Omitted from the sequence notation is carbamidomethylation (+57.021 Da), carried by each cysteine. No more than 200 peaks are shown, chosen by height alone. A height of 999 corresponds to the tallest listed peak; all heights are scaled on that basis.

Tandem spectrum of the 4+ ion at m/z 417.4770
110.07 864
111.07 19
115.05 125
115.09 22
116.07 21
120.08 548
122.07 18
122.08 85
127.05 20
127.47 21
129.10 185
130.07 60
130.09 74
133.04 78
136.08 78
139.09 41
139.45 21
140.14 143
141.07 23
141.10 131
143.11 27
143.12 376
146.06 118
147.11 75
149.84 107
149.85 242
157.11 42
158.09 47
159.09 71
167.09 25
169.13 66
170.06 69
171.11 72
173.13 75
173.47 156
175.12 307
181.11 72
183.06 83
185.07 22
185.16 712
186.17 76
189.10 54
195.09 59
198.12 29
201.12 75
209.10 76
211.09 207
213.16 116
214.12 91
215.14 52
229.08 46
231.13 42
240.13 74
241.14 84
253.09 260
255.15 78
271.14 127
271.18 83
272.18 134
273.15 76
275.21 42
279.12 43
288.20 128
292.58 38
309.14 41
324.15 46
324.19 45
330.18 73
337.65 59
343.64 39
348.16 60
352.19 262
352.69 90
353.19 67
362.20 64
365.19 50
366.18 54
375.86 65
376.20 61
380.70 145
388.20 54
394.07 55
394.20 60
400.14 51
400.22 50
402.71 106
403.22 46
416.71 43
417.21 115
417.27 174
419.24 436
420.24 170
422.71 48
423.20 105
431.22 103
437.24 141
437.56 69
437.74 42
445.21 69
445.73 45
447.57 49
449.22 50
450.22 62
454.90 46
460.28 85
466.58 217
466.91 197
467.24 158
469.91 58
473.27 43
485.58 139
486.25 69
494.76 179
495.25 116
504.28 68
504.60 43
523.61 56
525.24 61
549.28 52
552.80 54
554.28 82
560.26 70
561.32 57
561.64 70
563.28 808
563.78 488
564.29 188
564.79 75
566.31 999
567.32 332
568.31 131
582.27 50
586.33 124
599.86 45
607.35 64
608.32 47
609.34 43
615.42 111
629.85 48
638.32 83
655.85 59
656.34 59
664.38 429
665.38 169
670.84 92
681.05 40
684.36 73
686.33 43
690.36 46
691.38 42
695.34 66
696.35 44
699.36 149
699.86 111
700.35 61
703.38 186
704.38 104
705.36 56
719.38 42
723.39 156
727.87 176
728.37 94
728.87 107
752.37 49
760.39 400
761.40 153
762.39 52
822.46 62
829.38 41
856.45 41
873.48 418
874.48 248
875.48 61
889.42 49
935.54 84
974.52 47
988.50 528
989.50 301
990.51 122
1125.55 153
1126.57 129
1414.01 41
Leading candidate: VISK[GG]HDLGHFMLR
Confidence: 0.99
Runners-up: nothing close
Elemental formula: C74H119N23O19S | Calculated monoisotopic mass: 1665.8773 Da | Bonds covered: 11 of 12 | From protein: Flavin reductase (NADPH) (Blvrb, Q923D2) | Taxon: Mus musculus | Residues whose order the peaks leave open: V1-I2
Peaks accounted for:
  175.12 y1
  288.20 y2
  419.24 y3
  566.31 y4
  703.38 y5
  352.19 y5 2+
  760.39 y6
  380.70 y6 2+
  873.48 y7
  437.24 y7 2+
  988.50 y8
  494.76 y8 2+
  330.18 y8 3+
  1125.55 y9
  563.28 y9 2+
  375.86 y9 3+
  684.36 y10 2+
  727.87 y11 2+
  485.58 y11 3+
  213.16 b2
  157.11 y1-H2O
  158.09 y1-NH3
  271.18 y2-NH3
  549.28 y4-NH3
  856.45 y7-NH3
  486.25 y8-NH3 2+
  554.28 y9-H2O 2+
  185.16 a2
  143.12 int LG-CO
  167.09 int GH-CO
  171.11 int LG
  173.13 int IS-CO
  195.09 int GH
  201.12 int IS
  253.09 int HD
  279.12 int FM
  366.18 int HDL
  423.20 int HDLG
  582.27 int SK[GG]HD
  608.32 int K[GG]HDL
  110.07 imm(H)
  120.08 imm(F)
  111.07 imm(H) M+1
  186.17 a2 M+1
  352.69 y5 2+ M+1
  353.19 y5 2+ M+2
  437.74 y7 2+ M+1
  563.78 y9 2+ M+1
  564.29 y9 2+ M+2
  564.79 y9 2+ M+3
  567.32 y4 M+1
  568.31 y4 M+2
  704.38 y5 M+1
  728.37 y11 2+ M+1
  728.87 y11 2+ M+2
  761.40 y6 M+1
  874.48 y7 M+1
  875.48 y7 M+2
  989.50 y8 M+1
  990.51 y8 M+2

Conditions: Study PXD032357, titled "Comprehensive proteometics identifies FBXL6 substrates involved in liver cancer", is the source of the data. The material is from Mus musculus. Sample details: material: liver tissue; health: tumour-adjacent tissue. The enzyme used for digestion was trypsin. The instrument in this experiment was Orbitrap Fusion; ions were fragmented by HCD.